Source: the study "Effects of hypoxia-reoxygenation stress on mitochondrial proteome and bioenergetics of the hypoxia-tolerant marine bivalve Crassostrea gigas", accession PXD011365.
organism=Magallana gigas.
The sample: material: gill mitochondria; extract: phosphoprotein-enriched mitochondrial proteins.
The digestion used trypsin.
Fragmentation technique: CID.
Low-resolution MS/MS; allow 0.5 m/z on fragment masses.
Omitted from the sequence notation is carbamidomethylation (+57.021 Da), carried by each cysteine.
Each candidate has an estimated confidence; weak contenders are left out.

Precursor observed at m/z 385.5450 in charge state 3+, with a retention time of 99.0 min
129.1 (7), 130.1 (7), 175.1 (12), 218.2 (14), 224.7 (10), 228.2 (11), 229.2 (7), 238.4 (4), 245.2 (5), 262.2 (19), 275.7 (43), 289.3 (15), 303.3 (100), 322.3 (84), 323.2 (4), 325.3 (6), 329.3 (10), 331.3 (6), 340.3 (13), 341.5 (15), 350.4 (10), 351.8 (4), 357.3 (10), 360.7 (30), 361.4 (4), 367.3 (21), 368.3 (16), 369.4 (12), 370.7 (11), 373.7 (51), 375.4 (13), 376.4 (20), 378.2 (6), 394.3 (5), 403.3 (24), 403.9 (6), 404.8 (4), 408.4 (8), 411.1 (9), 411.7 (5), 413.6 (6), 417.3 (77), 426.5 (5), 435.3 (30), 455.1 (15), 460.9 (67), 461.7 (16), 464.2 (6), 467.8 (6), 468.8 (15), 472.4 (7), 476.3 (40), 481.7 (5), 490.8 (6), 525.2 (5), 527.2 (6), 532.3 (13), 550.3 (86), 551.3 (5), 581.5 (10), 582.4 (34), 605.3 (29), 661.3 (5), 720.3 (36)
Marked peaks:
303.3 b5(2+)
550.3 y4
322.3 y2
417.3 b7(2+) or y3-18
275.7 y4(2+)
476.3 b4
720.3 b6
360.7 b6(2+)
435.3 y3
605.3 b5
218.2 y3(2+)
532.3 y4-18
340.3 y5(2+)
175.1 y1
228.2 b2
329.3 b3
408.4 b7-18(2+)
490.8 b8(2+)
413.6 y6(2+)
464.2 y7(2+)
551.3 y4 iso1
661.3 y5-18
Proposed peptides:
1. KVTFEDLFR (confidence 0.99)
Modified residues: none
Elemental formula: C54H83N13O15
Calculated monoisotopic mass: 1153.6132 Da
Error: +0.0 ppm
Share of listed intensity explained: 56%
Measured neutral mass: 1153.613 Da